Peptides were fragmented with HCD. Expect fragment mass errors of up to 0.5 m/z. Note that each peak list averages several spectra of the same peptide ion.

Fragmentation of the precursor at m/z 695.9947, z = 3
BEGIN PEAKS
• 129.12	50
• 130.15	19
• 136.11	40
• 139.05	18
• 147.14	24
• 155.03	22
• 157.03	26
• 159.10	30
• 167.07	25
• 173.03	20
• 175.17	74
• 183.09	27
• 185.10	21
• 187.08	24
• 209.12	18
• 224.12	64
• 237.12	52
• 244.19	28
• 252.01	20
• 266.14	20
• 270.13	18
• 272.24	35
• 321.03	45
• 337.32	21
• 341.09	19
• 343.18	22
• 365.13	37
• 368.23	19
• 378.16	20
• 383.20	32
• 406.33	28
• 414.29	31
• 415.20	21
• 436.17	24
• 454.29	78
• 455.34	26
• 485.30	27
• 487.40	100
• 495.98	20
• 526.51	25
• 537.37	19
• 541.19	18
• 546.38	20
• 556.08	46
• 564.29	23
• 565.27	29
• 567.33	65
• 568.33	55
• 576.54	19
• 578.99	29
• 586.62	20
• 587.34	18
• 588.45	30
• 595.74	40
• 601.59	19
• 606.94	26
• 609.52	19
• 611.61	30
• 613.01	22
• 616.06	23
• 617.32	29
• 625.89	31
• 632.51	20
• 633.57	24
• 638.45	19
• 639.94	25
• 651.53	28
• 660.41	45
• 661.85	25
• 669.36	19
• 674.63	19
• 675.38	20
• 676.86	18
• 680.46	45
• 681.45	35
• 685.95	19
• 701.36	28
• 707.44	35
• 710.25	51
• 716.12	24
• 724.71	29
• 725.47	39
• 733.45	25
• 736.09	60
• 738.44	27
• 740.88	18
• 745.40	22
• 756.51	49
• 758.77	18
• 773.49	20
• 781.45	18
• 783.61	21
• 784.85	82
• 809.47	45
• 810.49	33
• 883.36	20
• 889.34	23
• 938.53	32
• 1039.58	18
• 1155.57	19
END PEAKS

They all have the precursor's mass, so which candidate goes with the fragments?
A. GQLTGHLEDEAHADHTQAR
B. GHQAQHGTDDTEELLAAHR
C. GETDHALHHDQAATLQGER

B = GHQAQHGTDDTEELLAAHR. The b and y ions that match come to 7 for A, 12 for B and 10 for C.

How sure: 99%
Interpreted peaks: 175.17 y1, 383.20 y3, 454.29 y4, 567.33 y5, 680.46 y6, 809.47 y7, 938.53 y8, 1039.58 y9, 685.95 y12^2+, 455.34 y4 13C